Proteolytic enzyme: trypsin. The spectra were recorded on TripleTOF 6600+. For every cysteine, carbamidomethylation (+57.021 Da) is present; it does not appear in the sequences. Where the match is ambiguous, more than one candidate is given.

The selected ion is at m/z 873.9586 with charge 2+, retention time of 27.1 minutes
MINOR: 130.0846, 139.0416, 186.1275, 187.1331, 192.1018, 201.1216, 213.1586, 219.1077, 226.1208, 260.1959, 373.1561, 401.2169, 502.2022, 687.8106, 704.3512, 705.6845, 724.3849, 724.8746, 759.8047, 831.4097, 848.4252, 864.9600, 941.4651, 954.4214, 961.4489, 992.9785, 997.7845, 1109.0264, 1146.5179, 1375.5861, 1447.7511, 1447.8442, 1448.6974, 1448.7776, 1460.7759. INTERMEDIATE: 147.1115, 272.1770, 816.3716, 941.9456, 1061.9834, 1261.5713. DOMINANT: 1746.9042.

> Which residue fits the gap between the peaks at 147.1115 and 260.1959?
For a gap of 113.0844, the match is leucine or isoleucine (L/I), with residue mass 113.0841.

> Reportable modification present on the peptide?
Nope.

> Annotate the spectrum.
147.1115 y1+; 260.1959 y2+; 1447.7511 y13+; 724.3849 y13++; 401.2169 b3+; 1146.5179 b10+; 1261.5713 b11+; 687.8106 b12++; 130.0846 y1-NH3+; 272.1770 a2+; 864.9600 parent-H2O++; 1746.9042 parent+

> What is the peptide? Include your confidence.
* WLTGDKDACVDLLLK	high

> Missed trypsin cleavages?
1, on the C-terminal side of K6.

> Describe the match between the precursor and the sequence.
By calculation the m/z is 873.9584, which means an error of +0.3 ppm.

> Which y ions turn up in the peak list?
y1, y2 and y13.

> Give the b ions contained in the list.
b3, b10, b11 and b12.